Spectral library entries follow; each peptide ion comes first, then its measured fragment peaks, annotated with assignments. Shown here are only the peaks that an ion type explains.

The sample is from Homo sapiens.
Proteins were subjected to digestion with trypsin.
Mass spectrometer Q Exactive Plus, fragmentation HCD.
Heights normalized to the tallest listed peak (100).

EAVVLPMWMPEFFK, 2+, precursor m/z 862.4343
(120.081, 56) imm F
(129.102, 16) y1-H2O+
(130.086, 11) y1-NH3+
(147.113, 20) y1+
(159.092, 13) imm W
(171.113, 13) int AV
(173.092, 12) a2+
(183.076, 8) b2-H2O+
(185.164, 22) int VL-CO
(201.087, 50) b2+
(201.105, 13) int PM-CO
(211.142, 8) int LP
(213.159, 20) int VL
(229.100, 15) int PM
(282.145, 19) b3-H2O+
(294.181, 14) y2+
(300.155, 83) b3+
(371.230, 10) a4+
(374.171, 17) int PEF
(381.213, 8) b4-H2O+
(399.223, 27) b4+
(415.178, 29) int PMW
(441.251, 12) y3+
(667.345, 100) y5+
(798.389, 19) y6+
(984.461, 15) y7+
(1212.559, 57) y9+
(1325.634, 17) y10+
Probability: 99%